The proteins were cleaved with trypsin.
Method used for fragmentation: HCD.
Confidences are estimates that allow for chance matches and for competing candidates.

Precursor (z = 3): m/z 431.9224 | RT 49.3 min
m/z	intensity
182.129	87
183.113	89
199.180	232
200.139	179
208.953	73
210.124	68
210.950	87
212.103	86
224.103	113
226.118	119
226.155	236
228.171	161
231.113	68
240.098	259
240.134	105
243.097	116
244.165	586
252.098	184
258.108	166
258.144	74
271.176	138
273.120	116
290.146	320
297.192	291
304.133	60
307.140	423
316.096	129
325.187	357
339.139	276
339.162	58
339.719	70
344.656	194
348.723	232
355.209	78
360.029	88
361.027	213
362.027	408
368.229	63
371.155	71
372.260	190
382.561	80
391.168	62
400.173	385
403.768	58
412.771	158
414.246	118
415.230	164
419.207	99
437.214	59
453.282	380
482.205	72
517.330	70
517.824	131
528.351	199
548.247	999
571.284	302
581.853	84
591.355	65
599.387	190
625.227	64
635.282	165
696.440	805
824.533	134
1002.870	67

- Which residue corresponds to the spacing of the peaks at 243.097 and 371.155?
  Gap 128.058: glutamine (Q), residue mass 128.059.

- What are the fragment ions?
  y_7	696.440
y_2	244.165
int QVKP	453.282
int PAGV	325.187
int KPA	297.192
y_2-H2O	226.155
y_7²⁺	348.723
y_5	528.351
y_6	599.387
y_3	372.260
y_8²⁺	412.771
y_8	824.533
y_10-NH3²⁺	517.824
int PAG	226.118
b_2	243.097
y_11-H2O²⁺	581.853
b_3	371.155

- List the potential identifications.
  1) (+42.01)-AEQVKPAGVKPK: 0.99

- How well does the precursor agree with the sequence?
  m/z calculated: 431.9224. Resulting error: +0.1 ppm.

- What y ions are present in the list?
  y2, y3, y5, y6, y7 and y8.

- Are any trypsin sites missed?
  No, none.

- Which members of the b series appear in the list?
  b2 and b3.